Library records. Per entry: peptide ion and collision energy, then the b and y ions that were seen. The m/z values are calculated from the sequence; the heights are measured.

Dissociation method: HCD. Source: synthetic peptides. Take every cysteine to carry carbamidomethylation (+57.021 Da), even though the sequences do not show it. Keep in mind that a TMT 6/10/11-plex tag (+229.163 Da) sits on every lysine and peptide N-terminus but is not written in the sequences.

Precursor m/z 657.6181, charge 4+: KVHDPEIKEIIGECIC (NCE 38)
* 179.048 -> 500 "y_1"
* 292.133 -> 90 "y_2"
* 294.218 -> 20 "b_1^2+"
* 313.532 -> 10 "b_4^3+"
* 343.752 -> 30 "b_2^2+"
* 388.897 -> 10 "b_6^3+"
* 412.281 -> 90 "b_3^2+"
* 452.163 -> 10 "y_3"
* 469.795 -> 999 "b_4^2+"
* 545.678 -> 50 "b_8^3+"
* 582.843 -> 70 "b_6^2+"
* 587.428 -> 30 "b_1"
* 588.692 -> 320 "b_9^3+"
* 626.387 -> 320 "b_10^3+"
* 639.385 -> 20 "b_7^2+"
* 664.082 -> 170 "b_11^3+"
* 683.089 -> 120 "b_12^3+"
* 686.497 -> 20 "b_2"
* 726.103 -> 210 "b_13^3+"
* 779.447 -> 60 "b_14^3+"
* 882.535 -> 30 "b_9^2+"
* 938.582 -> 70 "b_4"
* 939.077 -> 20 "b_10^2+"
* 995.619 -> 10 "b_11^2+"
* 1088.651 -> 30 "b_13^2+"

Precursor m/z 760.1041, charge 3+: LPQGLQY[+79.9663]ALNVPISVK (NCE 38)
* 343.254 -> 190 "b_1"
* 376.276 -> 509 "y_1"
* 386.760 -> 140 "y_5^2+"
* 475.344 -> 180 "y_2"
* 562.376 -> 549 "y_3"
* 568.366 -> 110 "b_3"
* 625.387 -> 180 "b_4"
* 675.460 -> 120 "y_4"
* 738.471 -> 260 "b_5"
* 772.513 -> 999 "y_5"
* 866.530 -> 210 "b_6"
* 871.581 -> 50 "y_6"
* 985.624 -> 30 "y_7"
* 1109.559 -> 30 "b_7"
* 1180.596 -> 120 "b_8"
* 1293.681 -> 40 "b_9"
* 1407.724 -> 60 "b_10"
* 1506.792 -> 40 "b_11"

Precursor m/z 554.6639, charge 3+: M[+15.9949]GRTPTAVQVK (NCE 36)
* 295.668 -> 80 "b_3^2+"
* 302.205 -> 40 "y_3^2+"
* 346.192 -> 60 "b_4^2+"
* 351.739 -> 20 "y_4^2+"
* 376.276 -> 799 "y_1"
* 377.206 -> 20 "b_1"
* 387.258 -> 90 "y_5^2+"
* 434.227 -> 20 "b_2"
* 445.242 -> 30 "b_6^2+"
* 475.344 -> 669 "y_2"
* 480.760 -> 70 "b_7^2+"
* 486.308 -> 40 "y_7^2+"
* 530.295 -> 90 "b_8^2+"
* 594.324 -> 130 "b_9^2+"
* 603.403 -> 729 "y_3"
* 614.882 -> 90 "y_9^2+"
* 643.393 -> 999 "y_10^2+"
* 702.471 -> 300 "y_4"
* 773.508 -> 240 "y_5"
* 874.556 -> 40 "y_6"
* 960.513 -> 30 "b_7"
* 971.609 -> 330 "y_7"
* 1059.582 -> 40 "b_8"
* 1072.656 -> 70 "y_8"
* 1285.779 -> 60 "y_10"

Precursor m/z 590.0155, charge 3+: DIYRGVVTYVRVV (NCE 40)
* 118.086 -> 107 "y_1"
* 217.155 -> 143 "y_2"
* 345.197 -> 535 "b_1"
* 373.256 -> 143 "y_3"
* 389.226 -> 339 "b_4^2+"
* 458.281 -> 696 "b_2"
* 472.324 -> 196 "y_4"
* 516.806 -> 232 "b_7^2+"
* 567.329 -> 642 "b_8^2+"
* 621.345 -> 339 "b_3"
* 648.861 -> 928 "b_9^2+"
* 698.395 -> 375 "b_10^2+"
* 712.425 -> 749 "y_12^2+"
* 736.435 -> 999 "y_6"
* 835.504 -> 624 "y_7"
* 934.572 -> 143 "y_8"
* 991.594 -> 482 "y_9"

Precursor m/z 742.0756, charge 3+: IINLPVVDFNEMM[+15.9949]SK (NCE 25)
* 371.195 -> 330 "y_4^2+"
* 376.276 -> 390 "y_1"
* 463.308 -> 749 "y_2"
* 492.738 -> 90 "y_6^2+"
* 570.381 -> 110 "b_3"
* 610.343 -> 659 "y_3"
* 683.465 -> 999 "b_4"
* 870.426 -> 170 "y_5"
* 879.586 -> 669 "b_6"
* 978.655 -> 470 "b_7"
* 984.469 -> 270 "y_6"
* 1093.682 -> 350 "b_8"
* 1240.750 -> 160 "b_9"
* 1246.565 -> 190 "y_8"
* 1483.836 -> 130 "b_11"

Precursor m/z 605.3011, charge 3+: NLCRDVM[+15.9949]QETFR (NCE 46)
* 175.119 -> 999 "y_1"
* 322.187 -> 180 "y_2"
* 344.213 -> 639 "b_1"
* 387.218 -> 90 "b_4^2+"
* 423.235 -> 280 "y_3"
* 444.732 -> 470 "b_5^2+"
* 457.297 -> 470 "b_2"
* 494.266 -> 140 "b_6^2+"
* 552.278 -> 140 "y_4"
* 567.784 -> 50 "b_7^2+"
* 617.328 -> 260 "b_3"
* 680.336 -> 180 "y_5"
* 820.392 -> 40 "b_11^2+"
* 888.456 -> 40 "b_5"

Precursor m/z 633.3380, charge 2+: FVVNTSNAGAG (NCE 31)
* 147.076 -> 209 "y_2"
* 204.098 -> 161 "y_3"
* 275.135 -> 145 "y_4"
* 377.239 -> 113 "b_1"
* 476.307 -> 500 "b_2"
* 575.375 -> 886 "b_3"
* 689.418 -> 999 "b_4"
* 790.466 -> 370 "b_5"
* 877.498 -> 580 "b_6"
* 991.541 -> 338 "b_7"
* 1062.578 -> 161 "b_8"

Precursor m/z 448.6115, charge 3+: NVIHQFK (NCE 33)
* 262.176 -> 20 "y_2^2+"
* 326.205 -> 20 "y_3^2+"
* 344.213 -> 140 "b_1"
* 347.216 -> 280 "b_4^2+"
* 376.276 -> 549 "y_1"
* 394.734 -> 190 "y_4^2+"
* 411.245 -> 250 "b_5^2+"
* 443.282 -> 999 "b_2"
* 484.779 -> 20 "b_6^2+"
* 500.811 -> 20 "y_6^2+"
* 523.344 -> 719 "y_2"
* 556.366 -> 979 "b_3"
* 651.403 -> 440 "y_3"
* 693.424 -> 200 "b_4"
* 788.462 -> 80 "y_4"

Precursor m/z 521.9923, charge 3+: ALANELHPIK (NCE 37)
* 293.710 -> 110 "y_3^2+"
* 301.207 -> 60 "b_1"
* 362.239 -> 60 "y_4^2+"
* 376.276 -> 390 "y_1"
* 414.291 -> 90 "b_2"
* 485.328 -> 110 "b_3"
* 489.360 -> 180 "y_2"
* 489.782 -> 40 "b_7^2+"
* 586.413 -> 999 "y_3"
* 599.371 -> 210 "b_4"
* 723.471 -> 40 "y_4"
* 728.414 -> 759 "b_5"
* 841.498 -> 430 "b_6"
* 978.557 -> 20 "b_7"